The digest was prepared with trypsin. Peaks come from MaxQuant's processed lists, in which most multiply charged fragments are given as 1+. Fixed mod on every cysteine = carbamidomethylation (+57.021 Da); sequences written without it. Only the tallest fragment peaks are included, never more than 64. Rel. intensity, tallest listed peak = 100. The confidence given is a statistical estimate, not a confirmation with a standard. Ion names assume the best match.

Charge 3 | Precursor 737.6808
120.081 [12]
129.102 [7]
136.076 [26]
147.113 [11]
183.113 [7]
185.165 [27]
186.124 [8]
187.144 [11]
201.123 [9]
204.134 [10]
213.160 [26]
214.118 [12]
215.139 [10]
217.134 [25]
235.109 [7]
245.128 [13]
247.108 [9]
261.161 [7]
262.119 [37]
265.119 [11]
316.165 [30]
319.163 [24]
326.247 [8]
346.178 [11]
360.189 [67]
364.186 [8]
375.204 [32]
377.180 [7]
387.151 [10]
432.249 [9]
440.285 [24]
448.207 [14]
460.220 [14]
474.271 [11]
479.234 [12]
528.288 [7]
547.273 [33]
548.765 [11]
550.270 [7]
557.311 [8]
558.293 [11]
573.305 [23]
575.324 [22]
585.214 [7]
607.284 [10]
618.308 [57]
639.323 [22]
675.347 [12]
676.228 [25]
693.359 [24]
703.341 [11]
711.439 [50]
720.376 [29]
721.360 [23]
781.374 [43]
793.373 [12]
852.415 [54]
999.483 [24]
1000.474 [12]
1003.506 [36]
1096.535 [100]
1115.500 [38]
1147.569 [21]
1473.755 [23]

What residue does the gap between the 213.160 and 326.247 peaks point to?
For a gap of 113.087, the match is leucine or isoleucine (L/I), with residue mass 113.084.

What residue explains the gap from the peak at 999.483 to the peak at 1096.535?
The difference is 97.052, which corresponds to proline (P), residue mass 97.053.

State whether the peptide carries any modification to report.
No, nothing to report.

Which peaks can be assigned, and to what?
y1 +K (147.11), y2 +G (204.13), y3 +D (319.16), y4 +E (448.21), y5 +V (547.27), y6 +A (618.31), y7 +Y (781.37), y8 +A (852.42), y9 +F (999.48), y10 +P (1096.54), y10(2+) (548.77), b2 +LV (213.16), b3 +L (326.25), b4 +N (440.29), b10 (1115.50), y1-18 (129.10), y2-18 (186.12), a2 (185.17), int(PF-28) (217.13), int(AY) (235.11), int(PF) (245.13), int(PFA) (316.17), int(PSSD) (387.15), int(PFAYA) (550.27), int(PSSDCE) (676.23), immonium F (120.08), immonium Y (136.08)

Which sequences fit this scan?
LVLNPSSDCEPFAYAVEDGK
Estimated confidence: confident

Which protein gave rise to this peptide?
Cell cycle control protein 50A isoform X1 (LOC113502967, A0A7E5WIM2, Trichoplusia ni), residues 140 to 159.

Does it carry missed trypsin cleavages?
Missed cleavages: none.

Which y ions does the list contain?
y1, y2, y3, y4, y5, y6, y7, y8, y9 and y10.